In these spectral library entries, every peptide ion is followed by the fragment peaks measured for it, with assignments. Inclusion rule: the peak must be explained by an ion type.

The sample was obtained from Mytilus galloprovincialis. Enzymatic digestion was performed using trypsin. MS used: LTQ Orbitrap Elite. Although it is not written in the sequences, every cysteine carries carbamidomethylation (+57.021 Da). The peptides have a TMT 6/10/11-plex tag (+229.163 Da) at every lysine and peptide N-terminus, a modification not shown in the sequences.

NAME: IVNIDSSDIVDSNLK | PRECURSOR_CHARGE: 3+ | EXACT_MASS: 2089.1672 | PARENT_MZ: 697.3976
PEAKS
157.061, 76 (int(SS-18)); 175.071, 48 (int(SS)); 203.066, 85 (int(DS)); 215.103, 34 (int(VD));
230.170, 356 (cleaved tag); 315.259, 89 (a1); 343.254, 187 (b1); 376.275, 469 (y1);
442.322, 270 (b2); 489.359, 251 (y2); 528.370, 39 (a3); 556.364, 729 (b3);
586.376, 56 (y3-17); 603.404, 90 (y3); 641.454, 72 (a4); 669.448, 270 (b4);
673.409, 37 (y4-17); 690.435, 230 (y4); 784.476, 441 (b5); 805.463, 341 (y5);
853.493, 56 (b6-18); 871.508, 81 (b6); 887.507, 41 (y6-17); 904.531, 175 (y6);
958.537, 58 (b7); 1055.555, 38 (b8-18); 1056.547, 66 (b8-17); 1073.564, 999 (b8);
1186.649, 54 (b9)
END
Match probability: 99%

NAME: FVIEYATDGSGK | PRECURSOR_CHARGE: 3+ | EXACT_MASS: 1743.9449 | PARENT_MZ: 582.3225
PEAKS
102.054, 77 (Imm-E); 120.080, 75 (Imm-F); 136.076, 768 (Imm-Y); 145.061, 22 (int(GS));
189.087, 41 (int(TD-28)); 199.072, 20 (int(TD-18)); 217.082, 16 (int(TD)); 230.170, 303 (cleaved tag);
243.135, 17 (int(IE)); 349.243, 49 (a1); 376.275, 127 (y1); 377.238, 275 (b1);
433.296, 169 (y2); 448.312, 135 (a2); 476.306, 601 (b2); 502.319, 53 (y3-18);
520.329, 94 (y3); 559.340, 84 (y4-18); 561.396, 74 (a3); 577.350, 277 (y4);
589.390, 457 (b3); 674.363, 67 (y5-18); 690.438, 180 (a4); 692.378, 146 (y5);
718.433, 999 (b4); 775.413, 47 (y6-18); 793.422, 72 (y6); 846.449, 22 (y7-18);
853.500, 62 (a5); 881.495, 142 (b5)
END
Match probability: 99%

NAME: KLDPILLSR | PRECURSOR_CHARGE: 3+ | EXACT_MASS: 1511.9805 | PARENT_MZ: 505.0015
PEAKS
158.092, 83 (y1-17); 175.119, 362 (y1); 230.170, 391 (cleaved tag); 245.124, 123 (y2-17);
262.150, 58 (y2); 324.229, 119 (int(PIL)); 358.208, 34 (y3-17); 375.234, 72 (y3);
488.317, 80 (y4); 601.404, 46 (y5); 661.420, 291 (b8-17(2+)); 681.428, 42 (y6-17);
698.456, 999 (y6); 813.481, 53 (y7); 926.566, 54 (y8)
END
Match probability: 99%

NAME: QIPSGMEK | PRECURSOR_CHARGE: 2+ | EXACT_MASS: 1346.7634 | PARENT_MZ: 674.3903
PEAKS
224.102, 15 (int(PSG-18)); 230.170, 786 (cleaved tag); 242.113, 29 (int(PSG)); 330.234, 384 (a1);
358.229, 999 (b1); 376.275, 172 (y1); 443.318, 134 (a2); 471.312, 250 (b2);
502.196, 36 (int(PSGME)); 505.318, 78 (y2); 636.360, 20 (y3); 693.381, 121 (y4);
712.416, 17 (b5); 780.410, 155 (y5); 859.447, 46 (y6-18); 877.464, 695 (y6);
990.543, 77 (y7)
END
Match probability: 99%

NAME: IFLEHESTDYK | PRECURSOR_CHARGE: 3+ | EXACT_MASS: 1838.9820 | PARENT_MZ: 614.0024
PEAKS
102.055, 55 (Imm-E); 110.071, 999 (Imm-H); 120.081, 56 (Imm-F); 136.076, 110 (Imm-Y);
217.082, 15 (int(ES)); 230.170, 329 (cleaved tag); 233.165, 17 (int(FL-28)); 239.114, 52 (int(EH-28));
249.098, 39 (int(EH-18)); 261.159, 18 (int(FL)); 267.109, 97 (int(EH)); 315.260, 92 (a1);
343.255, 227 (b1); 376.276, 153 (y1); 396.151, 16 (int(EHE)); 462.327, 31 (a2);
490.323, 395 (b2); 539.339, 217 (y2); 575.411, 67 (a3); 603.407, 339 (b3);
654.366, 84 (y3); 704.455, 178 (a4); 732.449, 679 (b4); 755.416, 79 (y4);
841.512, 13 (a5); 842.445, 153 (y5); 869.509, 13 (b5); 953.474, 24 (y6-18);
971.484, 72 (y6)
END
Match probability: 99%

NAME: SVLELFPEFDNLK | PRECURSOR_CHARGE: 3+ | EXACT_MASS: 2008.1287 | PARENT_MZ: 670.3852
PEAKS
102.055, 23 (Imm-E); 120.081, 613 (Imm-F); 199.108, 160 (int(PE-28)); 227.103, 154 (int(PE));
230.171, 172 (cleaved tag); 235.108, 32 (int(FD-28)); 263.104, 35 (int(FD)); 317.202, 91 (b1);
374.172, 23 (int(FPE)); 376.276, 199 (y1); 388.276, 53 (a2); 398.260, 20 (b2-18);
416.271, 193 (b2); 489.201, 33 (int(PEFD)); 489.360, 88 (y2); 501.359, 49 (a3);
529.354, 238 (b3); 603.402, 163 (y3); 630.403, 153 (a4); 658.398, 999 (b4);
718.433, 120 (y4); 743.485, 83 (a5); 771.482, 439 (b5); 865.496, 103 (y5);
890.554, 40 (a6); 918.548, 79 (b6); 994.546, 29 (y6); 1091.599, 44 (y7)
END
Match probability: 99%